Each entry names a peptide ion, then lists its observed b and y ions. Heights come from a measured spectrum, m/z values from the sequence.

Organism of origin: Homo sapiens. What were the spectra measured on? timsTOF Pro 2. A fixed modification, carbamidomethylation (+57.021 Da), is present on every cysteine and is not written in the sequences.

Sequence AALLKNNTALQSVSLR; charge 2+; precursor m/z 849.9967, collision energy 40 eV
256.17 81 b3
369.25 35 b4
375.24 42 y3
474.30 56 y4
497.34 53 b5
561.34 89 y5
611.39 37 b6
689.39 100 y6
725.43 70 b7
802.48 44 y7
826.48 77 b8
873.52 44 y8
897.52 40 b9
974.56 54 y9
1010.60 18 b10
1088.61 21 y10
1202.65 37 y11
1330.74 74 y12
1443.83 18 y13

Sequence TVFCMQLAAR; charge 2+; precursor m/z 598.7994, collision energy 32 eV
317.19 48 y3
348.19 6 b3
430.28 36 y4
508.22 12 b4
558.34 7 y5
639.26 13 b5
689.38 41 y6
849.41 27 y7
996.48 100 y8

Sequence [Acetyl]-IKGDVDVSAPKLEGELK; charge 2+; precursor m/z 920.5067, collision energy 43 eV
260.20 75 y2
341.22 47 b3
456.25 100 b4
555.31 13 b5
670.34 63 b6
769.41 72 b7
856.44 80 b8
984.57 74 y9
1071.60 46 y10
1170.67 49 y11
1285.70 54 y12
1384.77 78 y13
1499.80 13 y14

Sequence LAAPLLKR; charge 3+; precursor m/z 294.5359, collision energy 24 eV
175.12 83 y1
303.21 10 y2
313.72 60 y5++
416.30 64 y3
529.38 100 y4
626.43 76 y5

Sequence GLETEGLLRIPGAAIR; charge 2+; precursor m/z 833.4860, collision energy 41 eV
430.28 97 y4
584.35 100 y6
697.44 32 y7
700.35 78 b7
853.54 66 y8
1082.62 62 b10
1378.77 15 b14
1491.85 17 b15

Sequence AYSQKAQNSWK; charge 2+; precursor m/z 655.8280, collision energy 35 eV
420.22 20 y3
450.20 35 b4
534.27 88 y4
578.29 89 b5
649.33 15 b6
662.33 75 y5
733.36 100 y6
861.46 17 y7
891.43 35 b8
989.52 66 y8
1076.55 34 y9

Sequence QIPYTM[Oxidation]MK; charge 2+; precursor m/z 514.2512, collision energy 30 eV
242.15 89 b2
278.15 55 y2
425.19 64 y3
526.24 34 y4
689.30 44 y5
786.35 100 y6